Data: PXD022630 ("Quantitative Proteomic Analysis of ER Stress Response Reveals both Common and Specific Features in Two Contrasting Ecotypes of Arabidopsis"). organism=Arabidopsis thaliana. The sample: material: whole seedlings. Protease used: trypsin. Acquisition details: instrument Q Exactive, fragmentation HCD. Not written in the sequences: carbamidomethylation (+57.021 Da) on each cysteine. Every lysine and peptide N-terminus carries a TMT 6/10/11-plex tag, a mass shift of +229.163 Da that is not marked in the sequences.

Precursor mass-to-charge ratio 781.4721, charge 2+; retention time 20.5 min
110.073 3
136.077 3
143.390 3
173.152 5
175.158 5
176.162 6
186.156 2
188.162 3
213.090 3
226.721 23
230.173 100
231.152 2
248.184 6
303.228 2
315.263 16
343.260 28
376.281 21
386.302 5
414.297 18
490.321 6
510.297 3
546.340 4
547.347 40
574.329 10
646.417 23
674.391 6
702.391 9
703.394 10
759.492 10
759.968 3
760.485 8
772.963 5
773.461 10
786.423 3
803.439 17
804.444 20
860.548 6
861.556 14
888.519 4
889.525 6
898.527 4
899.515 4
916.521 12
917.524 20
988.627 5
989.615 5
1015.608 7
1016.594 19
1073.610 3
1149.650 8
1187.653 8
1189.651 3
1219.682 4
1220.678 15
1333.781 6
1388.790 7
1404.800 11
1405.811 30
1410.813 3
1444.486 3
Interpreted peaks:
ion	m/z
tag ion	230.17
a1	315.26
b1	343.26
y1	376.28
a2	386.30
b2	414.30
y2	490.32
a3	546.34
y3	547.35
b3	574.33
y4	646.42
a4	674.39
b4	702.39
y5	759.49
y5 iso1	760.49
precursor-NH3^2+	772.96
b5-NH3	786.42
b5	803.44
y6	860.55
a6	888.52
b6	916.52
b7	1015.61
y9	1219.68
Top candidate: LACQTIVGNK [99%]
Mods: only the fixed ones; Formula: C62[13C]8H122N16[15N]2O19S; Precursor mass error: +14.9 ppm; Observed mass: 1560.930 Da; Stretches of unproven order: none